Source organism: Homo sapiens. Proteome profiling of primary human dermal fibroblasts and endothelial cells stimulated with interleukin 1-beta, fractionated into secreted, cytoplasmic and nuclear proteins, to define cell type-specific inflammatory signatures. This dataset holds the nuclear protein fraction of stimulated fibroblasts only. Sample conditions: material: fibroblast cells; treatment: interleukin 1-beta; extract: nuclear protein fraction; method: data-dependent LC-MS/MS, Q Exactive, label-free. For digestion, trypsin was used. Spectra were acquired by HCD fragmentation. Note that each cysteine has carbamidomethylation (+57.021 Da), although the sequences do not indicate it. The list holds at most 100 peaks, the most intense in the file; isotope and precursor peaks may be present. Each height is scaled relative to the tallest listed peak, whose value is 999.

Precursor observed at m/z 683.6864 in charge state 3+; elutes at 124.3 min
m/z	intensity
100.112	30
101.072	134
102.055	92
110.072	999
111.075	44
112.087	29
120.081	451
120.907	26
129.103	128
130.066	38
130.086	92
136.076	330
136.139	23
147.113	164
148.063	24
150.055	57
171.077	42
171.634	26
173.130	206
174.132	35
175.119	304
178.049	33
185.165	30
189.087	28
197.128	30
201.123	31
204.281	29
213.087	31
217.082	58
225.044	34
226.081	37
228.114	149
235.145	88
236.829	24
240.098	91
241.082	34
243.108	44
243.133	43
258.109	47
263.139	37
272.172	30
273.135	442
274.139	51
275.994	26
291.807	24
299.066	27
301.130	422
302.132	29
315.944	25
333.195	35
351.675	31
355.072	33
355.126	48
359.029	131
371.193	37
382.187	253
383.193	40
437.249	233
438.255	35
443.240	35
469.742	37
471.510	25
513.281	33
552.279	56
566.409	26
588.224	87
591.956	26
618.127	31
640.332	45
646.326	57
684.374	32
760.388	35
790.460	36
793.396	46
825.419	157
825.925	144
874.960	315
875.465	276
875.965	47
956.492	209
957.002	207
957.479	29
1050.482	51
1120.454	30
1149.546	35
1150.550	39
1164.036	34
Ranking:
1. HYVLQELVETERDYVR, probability 0.99
Mods: none
Precursor error: +2.3 ppm
Explained intensity: 65%
Cleavages seen: 9 of 15
Protein's organism: Homo sapiens
Stretches of unproven order: Q5-E6, L7-E9, T10-R12, Y14-V15
Fragment annotation:
ion	m/z
y_1	175.12
y_3	437.25
y_4	552.28
y_7^2	469.74
y_10^2	640.33
y_13^2	825.42
y_14^2	874.96
y_15^2	956.49
b_2	301.13
b_4	513.28
y_8-NH3	1050.48
y_9-NH3	1149.55
b_3-H2O	382.19
a_2	273.14
int. YV-CO	235.15
int. QE-H2O	240.10
int. EL	243.13
int. QE	258.11
int. YV	263.14
int. LQE	371.19
immonium Q	101.07
immonium E	102.06
immonium H	110.07
immonium R-NH3	112.09
immonium Y	136.08
immonium H isotope	111.08
a_2 isotope	274.14
b_2 isotope	302.13
b_3-H2O isotope	383.19
y_3 isotope	438.26
y_13^2 isotope	825.93
y_14^2 isotope	875.47
y_14^2 2nd isotope	875.97
y_15^2 isotope	957.00
y_9-NH3 isotope	1150.55